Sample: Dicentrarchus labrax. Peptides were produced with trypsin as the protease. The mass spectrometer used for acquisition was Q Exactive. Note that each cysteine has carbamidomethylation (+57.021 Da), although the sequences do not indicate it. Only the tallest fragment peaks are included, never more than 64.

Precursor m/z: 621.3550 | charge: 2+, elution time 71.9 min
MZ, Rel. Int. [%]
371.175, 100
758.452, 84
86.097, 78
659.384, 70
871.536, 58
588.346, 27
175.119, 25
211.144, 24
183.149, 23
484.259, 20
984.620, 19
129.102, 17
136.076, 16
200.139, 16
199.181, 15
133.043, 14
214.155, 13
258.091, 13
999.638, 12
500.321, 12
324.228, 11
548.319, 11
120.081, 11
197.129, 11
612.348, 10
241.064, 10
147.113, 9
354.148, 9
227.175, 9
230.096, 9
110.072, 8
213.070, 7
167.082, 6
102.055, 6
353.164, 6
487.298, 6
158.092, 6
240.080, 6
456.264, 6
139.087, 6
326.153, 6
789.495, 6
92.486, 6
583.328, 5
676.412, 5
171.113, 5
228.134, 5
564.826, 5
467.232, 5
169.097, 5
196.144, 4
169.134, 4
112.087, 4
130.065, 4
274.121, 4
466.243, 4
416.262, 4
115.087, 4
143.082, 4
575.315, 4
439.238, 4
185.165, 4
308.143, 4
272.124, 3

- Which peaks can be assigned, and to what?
  86.10 [immonium L/I]; 112.09 [immonium R-NH3]; 115.09 [internal-AA-CO]; 133.04 [a(1)]; 143.08 [internal-AA]; 158.09 [y(1)-NH3]; 171.11 [internal-VA]; 175.12 [y(1)]; 183.15 [internal-PI-CO]; 199.18 [internal-IL-CO]; 211.14 [internal-PI]; 227.18 [internal-IL]; 230.10 [a(2)]; 240.08 [b(2)-H2O]; 258.09 [b(2)]; 324.23 [internal-PIL]; 353.16 [b(3)-H2O]; 371.18 [b(3)]; 416.26 [y(4)]; 456.26 [a(4)]; 466.24 [b(4)-H2O]; 484.26 [b(4)]; 487.30 [y(5)]; 583.33 [b(5)]; 588.35 [y(6)]; 612.35 [prec-H2O++]; 659.38 [y(7)]; 758.45 [y(8)]; 871.54 [y(9)]; 984.62 [y(10)]

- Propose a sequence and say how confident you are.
  CPILVATAVAAR (very strong)

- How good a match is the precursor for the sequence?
  Computed m/z 621.3554, giving -0.6 ppm error.

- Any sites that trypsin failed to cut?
  No missed cleavages.

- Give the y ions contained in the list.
  y1, y4, y5, y6, y7, y8, y9 and y10.

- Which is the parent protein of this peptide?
  RNA helicase (ddx3xa, A0A8C4H6Q7), residues 596 to 607; number of other genes with the same peptide: 1.